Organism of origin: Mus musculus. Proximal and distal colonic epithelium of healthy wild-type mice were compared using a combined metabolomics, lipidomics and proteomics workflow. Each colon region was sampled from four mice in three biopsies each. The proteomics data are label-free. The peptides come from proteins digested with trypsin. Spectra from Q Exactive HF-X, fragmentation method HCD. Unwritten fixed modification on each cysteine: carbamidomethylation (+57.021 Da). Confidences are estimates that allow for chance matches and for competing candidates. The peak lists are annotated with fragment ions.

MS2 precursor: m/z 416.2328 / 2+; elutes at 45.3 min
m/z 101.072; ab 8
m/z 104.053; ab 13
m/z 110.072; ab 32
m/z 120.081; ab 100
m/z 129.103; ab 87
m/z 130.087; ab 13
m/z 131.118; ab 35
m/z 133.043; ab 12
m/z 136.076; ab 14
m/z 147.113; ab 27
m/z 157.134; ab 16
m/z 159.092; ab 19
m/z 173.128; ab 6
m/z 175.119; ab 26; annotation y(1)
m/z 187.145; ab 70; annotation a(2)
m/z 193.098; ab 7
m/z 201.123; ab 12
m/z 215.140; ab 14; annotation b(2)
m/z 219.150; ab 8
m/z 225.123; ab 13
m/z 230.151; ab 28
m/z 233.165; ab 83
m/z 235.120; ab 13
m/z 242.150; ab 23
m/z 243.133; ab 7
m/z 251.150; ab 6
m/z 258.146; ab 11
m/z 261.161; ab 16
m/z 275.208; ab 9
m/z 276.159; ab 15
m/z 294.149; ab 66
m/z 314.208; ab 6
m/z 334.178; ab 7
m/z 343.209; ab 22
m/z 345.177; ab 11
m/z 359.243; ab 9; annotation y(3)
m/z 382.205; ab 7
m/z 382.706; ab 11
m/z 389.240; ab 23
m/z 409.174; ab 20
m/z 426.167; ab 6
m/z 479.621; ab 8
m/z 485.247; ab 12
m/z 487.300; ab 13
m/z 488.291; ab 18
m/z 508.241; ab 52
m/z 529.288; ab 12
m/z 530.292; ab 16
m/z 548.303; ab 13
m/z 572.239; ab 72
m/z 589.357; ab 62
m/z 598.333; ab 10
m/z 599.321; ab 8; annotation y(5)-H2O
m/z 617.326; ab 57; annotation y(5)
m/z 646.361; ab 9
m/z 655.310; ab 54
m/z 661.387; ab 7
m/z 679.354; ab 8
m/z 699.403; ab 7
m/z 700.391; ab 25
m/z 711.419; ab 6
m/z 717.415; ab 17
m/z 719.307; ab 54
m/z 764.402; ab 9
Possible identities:
1) TLEEAIR - moderate
2) TIEELAR - very low
The fragments do not clearly separate these candidates.